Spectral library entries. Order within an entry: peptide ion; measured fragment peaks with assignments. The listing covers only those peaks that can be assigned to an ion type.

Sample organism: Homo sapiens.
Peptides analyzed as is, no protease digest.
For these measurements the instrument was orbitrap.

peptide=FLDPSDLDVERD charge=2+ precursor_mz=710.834
> (120.082, 57) <imm(F)>
> (157.097, 2) <internal PS-CO>
> (185.093, 7) <internal PS>
> (201.124, 2) <internal LD-CO>
> (213.088, 2) <internal DP>
> (229.119, 3) <internal LD>
> (233.166, 52) <a2>
> (261.160, 18) <b2>
> (282.109, 2) <internal DPS-H2O>
> (290.145, 5) <y2>
> (300.120, 7) <internal DPS>
> (358.174, 1) <b3-H2O>
> (376.188, 14) <b3>
> (413.205, 1) <internal LDPS>
> (415.148, 3) <internal DPSD>
> (419.190, 4) <y3>
> (514.241, 1) <y9-H2O++>
> (518.259, 17) <y4>
> (523.245, 26) <y9++>
> (571.755, 1) <y10-H2O++>
> (580.757, 2) <y10++>
> (633.285, 13) <y5>
> (746.369, 21) <y6>
> (861.397, 14) <y7>
> (948.429, 26) <y8>
> (1027.469, 4) <y9-H2O>
> (1028.448, 2) <y9-NH3>
> (1045.482, 100) <y9>
> (1142.504, 2) <y10-H2O>
> (1143.491, 2) <y10-NH3>
> (1160.510, 35) <y10>
> (1273.585, 3) <y11>
Posterior probability: 99%